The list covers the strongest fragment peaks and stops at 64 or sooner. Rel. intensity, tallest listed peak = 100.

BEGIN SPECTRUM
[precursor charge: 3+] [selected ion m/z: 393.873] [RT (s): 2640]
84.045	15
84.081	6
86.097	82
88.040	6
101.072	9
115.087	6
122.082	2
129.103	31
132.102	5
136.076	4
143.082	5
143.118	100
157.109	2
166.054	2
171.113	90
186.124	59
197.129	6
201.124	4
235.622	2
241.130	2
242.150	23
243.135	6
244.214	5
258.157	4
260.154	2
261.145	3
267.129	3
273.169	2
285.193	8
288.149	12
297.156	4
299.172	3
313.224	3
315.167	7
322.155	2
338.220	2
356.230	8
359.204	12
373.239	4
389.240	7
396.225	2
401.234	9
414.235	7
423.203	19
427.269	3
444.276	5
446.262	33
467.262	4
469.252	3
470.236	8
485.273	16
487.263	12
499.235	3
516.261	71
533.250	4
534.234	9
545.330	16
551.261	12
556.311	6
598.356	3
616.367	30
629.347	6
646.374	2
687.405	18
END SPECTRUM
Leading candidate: RMIDIQTRM[Oxidation] (very strong)
Modifications: oxidation on M9; Molecular formula: C47H86N16O15S2; Calculated monoisotopic mass: 1178.5900 Da; Intensity explained: 35%; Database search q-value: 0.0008; From protein: 18S rRNA (guanine-N(7))-methyltransferase (BUD23, O43709); Observed mass: 1178.597 Da; Stretches of unproven order: R1-M2
Assigned peaks: 86.097: immonium L/I | 516.261: b4 | 423.203: y3 | 84.045: immonium Q-NH3 | 359.204: y3-CH4SO | 487.263: y4-CH4SO | 551.261: y4 | 288.149: b2 | 401.234: b3 | 534.234: y4-NH3 | 101.072: immonium Q | 88.040: immonium D | 629.347: b5 | 201.124: b3++ | 533.250: y4-H2O | 373.239: a3 | 258.157: y2-CH4SO | 499.235: b4-NH3 | 267.129: y4-H2O++ | 260.154: a2 | 322.155: y2 | 166.054: y1

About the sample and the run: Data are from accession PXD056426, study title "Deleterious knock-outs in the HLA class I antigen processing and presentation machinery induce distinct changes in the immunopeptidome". Sample: Homo sapiens. The sample: strain: HAP1; material: cultured cells; extract: HLA class I immunopeptides (W6/32 immunoprecipitation). Prep note: protease digestion skipped. These are HCD spectra acquired on Q Exactive HF.